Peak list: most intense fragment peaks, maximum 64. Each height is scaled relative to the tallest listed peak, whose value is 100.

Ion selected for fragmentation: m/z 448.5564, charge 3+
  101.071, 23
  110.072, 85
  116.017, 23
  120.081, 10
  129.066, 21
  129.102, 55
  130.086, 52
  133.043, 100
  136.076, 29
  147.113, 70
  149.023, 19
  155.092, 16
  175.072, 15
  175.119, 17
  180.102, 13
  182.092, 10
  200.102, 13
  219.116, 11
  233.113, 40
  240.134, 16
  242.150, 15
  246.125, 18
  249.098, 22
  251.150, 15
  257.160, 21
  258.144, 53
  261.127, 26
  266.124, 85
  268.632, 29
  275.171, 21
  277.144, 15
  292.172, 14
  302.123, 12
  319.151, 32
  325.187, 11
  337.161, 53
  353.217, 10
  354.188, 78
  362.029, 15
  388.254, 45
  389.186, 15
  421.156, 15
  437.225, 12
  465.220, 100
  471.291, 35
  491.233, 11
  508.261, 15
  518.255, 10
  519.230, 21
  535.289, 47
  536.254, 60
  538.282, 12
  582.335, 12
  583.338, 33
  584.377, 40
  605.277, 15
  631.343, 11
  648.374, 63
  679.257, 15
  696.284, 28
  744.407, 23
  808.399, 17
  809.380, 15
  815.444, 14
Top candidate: HQAQAC(cam)LM(ox)LQK
Est. probability: 0.99
Mods: carbamidomethylation on C6 and oxidation on M8; Elemental formula: C55H94N18O17S2; Monoisotopic mass: 1342.6486 Da; Mass error: -0.9 ppm; Explained intensity: 73%; Bond coverage: 9 of 10; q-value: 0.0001; From protein: Myb-binding protein 1A (Mybbp1a, Q7TPV4); Protein positions: 1023-1033; Neutral mass: 1342.647 Da; Order not fixed by the main ion series: H1-Q2
Labelled peaks:
m/z 147.113: y1
m/z 275.171: y2
m/z 388.254: y3
m/z 535.289: y4
m/z 648.374: y5
m/z 808.399: y6
m/z 266.124: b2
m/z 337.161: b3
m/z 465.220: b4
m/z 233.113: b4++
m/z 536.254: b5
m/z 268.632: b5++
m/z 696.284: b6
m/z 129.102: y1-H2O
m/z 130.086: y1-NH3
m/z 257.160: y2-H2O
m/z 258.144: y2-NH3
m/z 471.291: y4-CH4SO
m/z 584.377: y5-CH4SO
m/z 631.343: y5-NH3
m/z 744.407: y6-CH4SO
m/z 815.444: y7-CH4SO
m/z 249.098: b2-NH3
m/z 319.151: b3-H2O
m/z 519.230: b5-NH3
m/z 679.257: b6-NH3
m/z 437.225: a4
m/z 508.261: a5
m/z 200.102: int. QA
m/z 242.150: int. LQ
m/z 261.127: int. LM(ox)
m/z 389.186: int. M(ox)LQ
m/z 421.156: int. C(cam)LM(ox)
m/z 101.071: imm. Q
m/z 110.072: imm. H
m/z 133.043: imm. C(cam)

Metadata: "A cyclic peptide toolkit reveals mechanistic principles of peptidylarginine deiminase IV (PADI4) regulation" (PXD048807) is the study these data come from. The sample originates from Mus musculus. Recorded for this sample: strain: E14 mouse embryonic stem cells; material: cell lysate; genotype: stable expression of human PADI4; extract: cyclic peptide pull-down. Cleavage enzyme: trypsin. Fragmentation by HCD; spectra measured on Q Exactive.